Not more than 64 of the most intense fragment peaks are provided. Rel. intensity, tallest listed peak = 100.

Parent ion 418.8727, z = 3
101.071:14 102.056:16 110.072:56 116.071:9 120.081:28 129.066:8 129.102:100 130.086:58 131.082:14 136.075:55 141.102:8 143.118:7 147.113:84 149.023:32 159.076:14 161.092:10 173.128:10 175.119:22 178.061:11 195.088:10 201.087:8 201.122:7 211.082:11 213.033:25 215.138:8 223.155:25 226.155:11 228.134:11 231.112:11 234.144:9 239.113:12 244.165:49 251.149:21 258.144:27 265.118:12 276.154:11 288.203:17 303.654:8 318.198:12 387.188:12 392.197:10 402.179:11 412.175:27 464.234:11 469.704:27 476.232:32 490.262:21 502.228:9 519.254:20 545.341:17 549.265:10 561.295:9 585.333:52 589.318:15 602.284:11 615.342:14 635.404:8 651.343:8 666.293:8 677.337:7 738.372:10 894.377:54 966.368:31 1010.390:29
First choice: KFDQM(ox)LAEEK (0.99)
Modifications: oxidation on M5
Molecular formula: C54H87N13O19S
Calculated mass: 1253.5962 Da
Error: +0.1 ppm
Explained intensity: 33%
Cleavages seen: 5 of 9
Observed mass: 1253.596 Da
Explained peaks:
101.071 14 imm. Q
102.056 16 imm. E
110.072 56 ?
116.071 9 ?
120.081 28 imm. F
129.066 8 ?
129.102 100 y1-H2O
130.086 58 y1-NH3
131.082 14 ?
136.075 55 ?
141.102 8 ?
143.118 7 ?
147.113 84 y1
149.023 32 ?
159.076 14 ?
161.092 10 ?
173.128 10 ?
175.119 22 ?
178.061 11 ?
195.088 10 ?
201.087 8 ?
201.122 7 ?
211.082 11 ?
213.033 25 ?
215.138 8 ?
223.155 25 ?
226.155 11 ?
228.134 11 ?
231.112 11 ?
234.144 9 ?
239.113 12 ?
244.165 49 ?
251.149 21 ?
258.144 27 y2-H2O
265.118 12 ?
276.154 11 y2
288.203 17 ?
303.654 8 ?
318.198 12 ?
387.188 12 y3-H2O
392.197 10 ?
402.179 11 ?
412.175 27 ?
464.234 11 ?
469.704 27 ?
476.232 32 y4
490.262 21 ?
502.228 9 b4-NH3
519.254 20 b4
545.341 17 ?
549.265 10 ?
561.295 9 ?
585.333 52 ?
589.318 15 y5
602.284 11 ?
615.342 14 ?
635.404 8 ?
651.343 8 ?
666.293 8 b5
677.337 7 ?
738.372 10 ?
894.377 54 ?
966.368 31 ?
1010.390 29 ?

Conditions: The specimen is from Danio rerio. Recorded for this sample: material: larval heads. Digestion of the proteins employed trypsin. Mass spectrometer: Q Exactive. Fragments with a clear isotope pattern were recalculated as singly charged ions.